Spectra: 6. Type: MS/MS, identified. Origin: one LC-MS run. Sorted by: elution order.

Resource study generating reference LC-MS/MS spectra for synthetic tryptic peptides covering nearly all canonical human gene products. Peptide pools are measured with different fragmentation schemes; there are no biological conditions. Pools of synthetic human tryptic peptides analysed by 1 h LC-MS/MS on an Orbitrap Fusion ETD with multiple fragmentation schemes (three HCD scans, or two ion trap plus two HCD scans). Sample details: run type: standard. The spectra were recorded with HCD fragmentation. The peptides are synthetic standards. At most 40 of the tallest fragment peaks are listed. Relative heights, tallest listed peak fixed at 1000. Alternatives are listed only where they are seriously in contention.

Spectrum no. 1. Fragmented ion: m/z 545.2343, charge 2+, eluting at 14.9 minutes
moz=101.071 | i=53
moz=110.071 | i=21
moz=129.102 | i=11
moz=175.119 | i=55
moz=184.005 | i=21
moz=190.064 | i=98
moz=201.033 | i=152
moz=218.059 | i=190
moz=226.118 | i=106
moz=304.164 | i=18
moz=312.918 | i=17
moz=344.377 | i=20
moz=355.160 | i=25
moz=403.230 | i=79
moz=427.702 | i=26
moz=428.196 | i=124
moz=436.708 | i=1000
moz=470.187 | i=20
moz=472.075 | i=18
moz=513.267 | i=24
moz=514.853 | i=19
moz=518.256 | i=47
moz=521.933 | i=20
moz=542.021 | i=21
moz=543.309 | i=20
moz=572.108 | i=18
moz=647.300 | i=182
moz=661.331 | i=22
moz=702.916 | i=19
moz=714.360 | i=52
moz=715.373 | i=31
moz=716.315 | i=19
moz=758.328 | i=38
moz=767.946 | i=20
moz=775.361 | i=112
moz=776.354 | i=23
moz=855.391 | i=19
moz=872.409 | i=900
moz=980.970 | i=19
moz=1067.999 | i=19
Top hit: GC[+57.0215]PQEDVER
Assignment confidence: secure
Theoretical neutral mass: 1088.4557 Da
Peak labels: 436.708 y7^2, 872.409 y7, 218.059 b2, 647.300 y5, 428.196 y7-NH3^2, 775.361 y6, 226.118 int(PQ), 190.064 a2, 403.230 y3, 175.119 y1, 101.071 immonium Q, 518.256 y4, 758.328 y6-NH3, 427.702 y7-H2O^2, 355.160 int(PQE), 470.187 int(PQED), 855.391 y7-NH3, 304.164 y2

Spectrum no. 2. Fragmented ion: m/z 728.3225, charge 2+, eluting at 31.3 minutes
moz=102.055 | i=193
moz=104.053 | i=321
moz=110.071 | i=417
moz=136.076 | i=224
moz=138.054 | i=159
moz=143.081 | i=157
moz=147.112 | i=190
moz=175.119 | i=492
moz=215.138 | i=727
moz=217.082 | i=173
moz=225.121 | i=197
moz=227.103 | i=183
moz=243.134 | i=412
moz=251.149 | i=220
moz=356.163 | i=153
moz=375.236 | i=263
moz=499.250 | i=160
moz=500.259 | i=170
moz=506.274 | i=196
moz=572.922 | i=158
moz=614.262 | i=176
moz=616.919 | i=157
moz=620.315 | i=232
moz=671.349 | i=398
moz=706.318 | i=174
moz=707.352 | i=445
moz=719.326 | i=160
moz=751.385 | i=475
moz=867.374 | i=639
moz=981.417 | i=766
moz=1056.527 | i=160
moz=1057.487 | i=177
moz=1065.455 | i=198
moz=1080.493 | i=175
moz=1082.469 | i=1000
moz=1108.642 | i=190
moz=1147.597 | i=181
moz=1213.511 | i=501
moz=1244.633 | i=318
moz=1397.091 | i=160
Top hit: ELMTNC[+57.0215]SNMSLR
Assignment confidence: secure
Theoretical neutral mass: 1454.6316 Da
Peak labels: 1082.469 y9, 981.417 y8, 215.138 a2, 867.374 y7, 1213.511 y10, 175.119 y1, 707.352 y6, 243.134 b2, 104.053 immonium M, 375.236 y3, 620.315 y5, 1065.455 y9-NH3, 225.121 b2-H2O, 506.274 y4, 102.055 a1, 719.326 p-H2O^2, 356.163 b3-H2O

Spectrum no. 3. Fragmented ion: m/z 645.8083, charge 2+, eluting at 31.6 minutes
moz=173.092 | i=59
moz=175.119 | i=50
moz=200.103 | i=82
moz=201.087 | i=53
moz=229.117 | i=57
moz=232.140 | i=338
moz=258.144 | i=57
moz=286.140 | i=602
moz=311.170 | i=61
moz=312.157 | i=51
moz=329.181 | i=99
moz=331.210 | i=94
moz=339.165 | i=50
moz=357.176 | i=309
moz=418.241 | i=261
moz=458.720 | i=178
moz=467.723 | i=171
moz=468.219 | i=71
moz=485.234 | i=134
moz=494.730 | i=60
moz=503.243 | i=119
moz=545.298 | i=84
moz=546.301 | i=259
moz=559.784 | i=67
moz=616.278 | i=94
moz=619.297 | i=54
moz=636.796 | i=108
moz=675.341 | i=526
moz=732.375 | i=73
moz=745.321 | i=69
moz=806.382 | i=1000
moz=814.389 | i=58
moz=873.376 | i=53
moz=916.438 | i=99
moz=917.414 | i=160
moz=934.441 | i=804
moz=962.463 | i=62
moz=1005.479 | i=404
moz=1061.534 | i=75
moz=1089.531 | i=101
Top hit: GDLAQMEQSVGR
Assignment confidence: secure
Theoretical neutral mass: 1289.6034 Da
Peak labels: 806.382 y7, 934.441 y8, 286.140 b3, 675.341 y6, 1005.479 y9, 232.140 y2, 357.176 b4, 418.241 y4, 546.301 y5, 458.720 y8-H2O^2, 467.723 y8^2, 917.414 y8-NH3, 485.234 b5, 503.243 y9^2, 916.438 y8-H2O, 329.181 a4, 331.210 y3, 616.278 b6, 200.103 int(AQ), 745.321 b7, 559.784 y10^2, 494.730 y9-NH3^2, 258.144 a3, 229.117 int(DL), 873.376 b8, 339.165 b4-H2O, 175.119 y1

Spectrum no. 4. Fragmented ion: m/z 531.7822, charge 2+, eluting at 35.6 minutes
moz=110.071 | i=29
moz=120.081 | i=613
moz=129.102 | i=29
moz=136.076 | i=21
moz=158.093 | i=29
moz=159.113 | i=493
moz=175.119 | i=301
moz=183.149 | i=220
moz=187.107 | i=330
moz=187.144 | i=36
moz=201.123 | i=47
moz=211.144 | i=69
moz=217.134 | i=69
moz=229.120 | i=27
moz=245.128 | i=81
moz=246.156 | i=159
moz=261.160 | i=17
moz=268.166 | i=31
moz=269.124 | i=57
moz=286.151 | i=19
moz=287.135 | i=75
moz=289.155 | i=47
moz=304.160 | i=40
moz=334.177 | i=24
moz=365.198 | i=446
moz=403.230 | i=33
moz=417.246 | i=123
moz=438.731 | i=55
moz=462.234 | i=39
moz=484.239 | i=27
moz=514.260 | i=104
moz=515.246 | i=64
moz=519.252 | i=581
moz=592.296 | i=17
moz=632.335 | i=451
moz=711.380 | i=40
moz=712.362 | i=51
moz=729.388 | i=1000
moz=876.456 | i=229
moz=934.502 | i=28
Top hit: SVFPLGSEAR
Assignment confidence: secure
Theoretical neutral mass: 1061.5506 Da
Peak labels: 729.388 y7, 120.081 immonium F, 519.252 y5, 159.113 a2, 632.335 y6, 365.198 y7^2, 187.107 b2, 175.119 y1, 876.456 y8, 183.149 int(PL-CO), 246.156 y2, 245.128 int(FP), 217.134 int(FP-CO), 211.144 int(PL), 438.731 y8^2, 712.362 y7-NH3, 711.380 y7-H2O, 462.234 y4, 268.166 int(PLG), 158.093 y1-NH3, 484.239 int(PLGSE), 334.177 b3

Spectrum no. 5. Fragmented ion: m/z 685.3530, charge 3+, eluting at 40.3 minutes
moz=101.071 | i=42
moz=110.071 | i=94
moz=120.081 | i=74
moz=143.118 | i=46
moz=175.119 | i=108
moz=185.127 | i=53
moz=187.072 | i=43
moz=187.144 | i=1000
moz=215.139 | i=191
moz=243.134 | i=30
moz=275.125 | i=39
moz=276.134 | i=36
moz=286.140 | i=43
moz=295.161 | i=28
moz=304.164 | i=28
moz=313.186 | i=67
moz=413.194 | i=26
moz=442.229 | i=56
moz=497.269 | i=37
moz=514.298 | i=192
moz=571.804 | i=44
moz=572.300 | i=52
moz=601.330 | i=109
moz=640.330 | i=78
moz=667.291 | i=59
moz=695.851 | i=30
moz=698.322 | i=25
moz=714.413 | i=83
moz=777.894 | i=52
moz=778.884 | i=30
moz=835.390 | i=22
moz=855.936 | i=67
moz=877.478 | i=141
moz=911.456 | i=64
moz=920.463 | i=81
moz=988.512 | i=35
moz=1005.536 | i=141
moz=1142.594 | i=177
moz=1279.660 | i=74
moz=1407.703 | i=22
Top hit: TLEGVFQHHQYLSPLER
Assignment confidence: secure
Theoretical neutral mass: 2053.0381 Da
Peak labels: 187.144 a2, 514.298 y4, 215.139 b2, 1142.594 y9, 877.478 y7, 1005.536 y8, 601.330 y5, 175.119 y1, 110.071 immonium H, 714.413 y6, 920.463 y15^2, 640.330 y10^2, 1279.660 y10, 120.081 immonium F, 855.936 y14^2, 911.456 y15-H2O^2, 572.300 y9^2 iso1, 777.894 y12^2, 571.804 y9^2, 286.140 int(EGV), 187.072 int(EG), 101.071 immonium Q, 275.125 int(HH), 497.269 y4-NH3, 276.134 int(FQ), 988.512 y8-NH3, 243.134 int(LE), 695.851 y11-NH3^2, 304.164 y2, 413.194 int(FQH), 1407.703 y11

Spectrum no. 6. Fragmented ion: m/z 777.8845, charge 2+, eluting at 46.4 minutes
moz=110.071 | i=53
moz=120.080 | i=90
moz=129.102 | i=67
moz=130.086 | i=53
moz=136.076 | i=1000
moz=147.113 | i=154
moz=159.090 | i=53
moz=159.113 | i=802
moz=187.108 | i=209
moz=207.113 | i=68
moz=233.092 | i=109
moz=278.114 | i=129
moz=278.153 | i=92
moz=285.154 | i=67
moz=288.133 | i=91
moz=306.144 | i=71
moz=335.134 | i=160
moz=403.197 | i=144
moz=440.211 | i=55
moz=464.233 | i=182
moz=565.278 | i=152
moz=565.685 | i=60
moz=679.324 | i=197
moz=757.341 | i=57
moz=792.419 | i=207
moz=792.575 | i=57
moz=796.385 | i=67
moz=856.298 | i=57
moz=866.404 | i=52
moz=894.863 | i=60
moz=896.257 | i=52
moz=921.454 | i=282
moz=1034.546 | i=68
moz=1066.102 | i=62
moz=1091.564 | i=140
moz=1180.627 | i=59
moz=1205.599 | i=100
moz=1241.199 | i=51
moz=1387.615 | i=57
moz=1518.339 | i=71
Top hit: SVYNGLELNTWMK
Assignment confidence: secure
Theoretical neutral mass: 1553.7548 Da
Peak labels: 136.076 immonium Y, 159.113 a2, 921.454 y7, 187.108 b2, 679.324 y5, 464.233 y3, 335.134 int(YNG), 147.113 y1, 565.278 y4, 1091.564 y9, 278.114 int(YN), 1205.599 y10, 278.153 y2, 288.133 int(TW), 1034.546 y8, 285.154 int(NGL), 129.102 y1-H2O, 130.086 y1-NH3, 159.090 immonium W